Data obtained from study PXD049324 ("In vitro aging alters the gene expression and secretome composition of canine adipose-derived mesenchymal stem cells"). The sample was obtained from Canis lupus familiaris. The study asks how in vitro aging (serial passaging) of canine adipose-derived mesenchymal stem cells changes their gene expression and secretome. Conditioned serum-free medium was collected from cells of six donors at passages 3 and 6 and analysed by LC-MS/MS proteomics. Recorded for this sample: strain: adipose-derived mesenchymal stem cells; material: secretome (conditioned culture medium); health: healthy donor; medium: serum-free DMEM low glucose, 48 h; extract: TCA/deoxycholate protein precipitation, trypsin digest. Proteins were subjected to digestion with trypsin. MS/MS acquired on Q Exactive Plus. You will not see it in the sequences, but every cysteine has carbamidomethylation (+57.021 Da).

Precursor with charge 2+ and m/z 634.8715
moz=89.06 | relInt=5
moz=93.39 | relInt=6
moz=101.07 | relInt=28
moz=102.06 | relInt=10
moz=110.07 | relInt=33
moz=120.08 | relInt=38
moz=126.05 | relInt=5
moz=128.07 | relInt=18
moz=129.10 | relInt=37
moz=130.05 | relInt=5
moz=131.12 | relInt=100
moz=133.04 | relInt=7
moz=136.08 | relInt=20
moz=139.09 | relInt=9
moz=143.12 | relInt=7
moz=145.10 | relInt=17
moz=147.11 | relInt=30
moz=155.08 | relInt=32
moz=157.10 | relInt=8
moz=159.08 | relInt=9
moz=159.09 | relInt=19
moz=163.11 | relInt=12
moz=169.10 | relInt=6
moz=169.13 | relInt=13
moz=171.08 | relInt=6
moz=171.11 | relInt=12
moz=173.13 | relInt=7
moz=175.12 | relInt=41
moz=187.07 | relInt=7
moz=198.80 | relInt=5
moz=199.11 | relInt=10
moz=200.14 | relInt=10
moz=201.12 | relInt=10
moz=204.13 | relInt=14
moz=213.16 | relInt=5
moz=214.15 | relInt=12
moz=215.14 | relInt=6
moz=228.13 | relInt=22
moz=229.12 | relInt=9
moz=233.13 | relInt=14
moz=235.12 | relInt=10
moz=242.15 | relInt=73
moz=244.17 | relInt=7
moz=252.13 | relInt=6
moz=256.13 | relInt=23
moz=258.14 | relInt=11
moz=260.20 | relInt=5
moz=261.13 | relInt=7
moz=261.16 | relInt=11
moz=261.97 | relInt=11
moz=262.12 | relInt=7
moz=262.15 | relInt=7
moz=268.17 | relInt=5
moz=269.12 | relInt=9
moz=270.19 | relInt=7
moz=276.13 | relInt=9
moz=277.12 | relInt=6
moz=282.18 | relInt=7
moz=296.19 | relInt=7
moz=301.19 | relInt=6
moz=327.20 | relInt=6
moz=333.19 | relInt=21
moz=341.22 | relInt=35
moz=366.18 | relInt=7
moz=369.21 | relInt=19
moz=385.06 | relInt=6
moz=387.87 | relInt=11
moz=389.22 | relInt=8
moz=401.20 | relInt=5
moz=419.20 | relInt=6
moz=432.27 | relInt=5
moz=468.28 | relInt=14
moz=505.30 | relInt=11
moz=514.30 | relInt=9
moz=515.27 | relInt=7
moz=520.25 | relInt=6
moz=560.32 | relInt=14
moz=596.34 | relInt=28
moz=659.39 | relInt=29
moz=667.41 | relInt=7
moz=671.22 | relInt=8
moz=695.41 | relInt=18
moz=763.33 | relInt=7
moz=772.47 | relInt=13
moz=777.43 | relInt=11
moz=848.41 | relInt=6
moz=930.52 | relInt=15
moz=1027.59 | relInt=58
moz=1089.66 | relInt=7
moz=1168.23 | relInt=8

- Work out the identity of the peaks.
  147.11: y1
333.19: y2
432.27: y3
560.32: y4
659.39: y5
772.47: y6
1027.59: y9
514.30: y9(2+)
242.15: b2
129.10: y1-H2O
505.30: y9-H2O(2+)
214.15: a2
256.13: PGT internal
327.20: VQV internal
341.22: IVQ internal
369.21: PGTI internal
468.28: PGTIV internal
596.34: PGTIVQ internal
101.07: Q immonium
159.09: W immonium

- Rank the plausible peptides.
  {"LQPGTIVQVWK": 0.99}

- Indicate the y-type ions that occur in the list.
  y1, y2, y3, y4, y5, y6 and y9.

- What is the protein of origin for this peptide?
  Beta-hexosaminidase subunit beta (A0A8C0RZL9), residues 586 to 596; the same sequence is also encoded elsewhere (other genes: 2).

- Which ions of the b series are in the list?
  b2.

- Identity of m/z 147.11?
  Ion y1 is the peak at m/z 147.11: the last residue (K), charge 1+.